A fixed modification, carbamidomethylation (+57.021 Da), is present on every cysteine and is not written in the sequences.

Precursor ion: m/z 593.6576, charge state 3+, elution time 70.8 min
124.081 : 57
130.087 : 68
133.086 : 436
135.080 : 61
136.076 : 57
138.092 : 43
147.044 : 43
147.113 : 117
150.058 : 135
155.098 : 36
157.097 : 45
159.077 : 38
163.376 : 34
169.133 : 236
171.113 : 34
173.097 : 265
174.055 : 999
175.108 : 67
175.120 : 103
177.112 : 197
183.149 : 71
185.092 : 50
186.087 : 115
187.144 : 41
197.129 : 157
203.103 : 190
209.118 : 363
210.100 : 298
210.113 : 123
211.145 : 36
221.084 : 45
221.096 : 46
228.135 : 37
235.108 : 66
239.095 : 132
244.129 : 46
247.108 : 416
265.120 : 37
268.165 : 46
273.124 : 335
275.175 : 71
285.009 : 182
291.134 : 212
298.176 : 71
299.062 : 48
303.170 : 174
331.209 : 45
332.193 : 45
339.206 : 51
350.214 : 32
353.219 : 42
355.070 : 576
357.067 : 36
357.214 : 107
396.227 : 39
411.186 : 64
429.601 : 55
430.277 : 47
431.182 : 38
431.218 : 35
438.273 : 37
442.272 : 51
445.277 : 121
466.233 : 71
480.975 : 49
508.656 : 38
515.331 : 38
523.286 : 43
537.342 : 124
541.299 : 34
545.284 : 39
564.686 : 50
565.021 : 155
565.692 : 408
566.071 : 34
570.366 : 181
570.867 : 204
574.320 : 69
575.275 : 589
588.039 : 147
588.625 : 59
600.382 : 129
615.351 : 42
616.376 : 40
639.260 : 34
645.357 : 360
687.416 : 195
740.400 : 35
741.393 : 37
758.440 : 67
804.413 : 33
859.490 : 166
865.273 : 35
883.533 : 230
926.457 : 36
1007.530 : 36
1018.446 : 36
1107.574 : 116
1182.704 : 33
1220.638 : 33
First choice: TTLTAAITM(ox)TLAELGGAK [90%]
Modified residues: oxidation on M9
Chemical formula: C76H135N19O27S
Mass error: +0.8 ppm
Share of listed intensity explained: 14%
Backbone bonds with an ion: 10 of 17
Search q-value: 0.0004
Protein's organism: Synechocystis sp.
Order not shown by the fragments: L3-I7, T8-M9, G16-A17
Interpreted peaks: y1-NH3 130.087 | y3(2+) 138.092 | y1 147.113 | a2 175.108 | b2-H2O 185.092 | b2 203.103 | y3 275.175 | b3-H2O 298.176 | y4 332.193 | y5 445.277 | b6-H2O 541.299 | y11-H2O(2+) 545.284 | y6 574.320 | y7 645.357 | y8 758.440 | y9 859.490 | y11 1107.574

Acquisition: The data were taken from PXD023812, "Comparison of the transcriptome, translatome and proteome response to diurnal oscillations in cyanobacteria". Species sampled: Synechocystis sp. PCC 6803 substr. GT-I. Recorded for this sample: strain: PCC 6803 substrain GT-I; material: cells; medium: BG-11; setting: turbidostat photobioreactor, artificial day-night light regime, 7% CO2. Proteins were subjected to digestion with trypsin. Peptides were fragmented with HCD and the spectra were recorded on Q Exactive HF.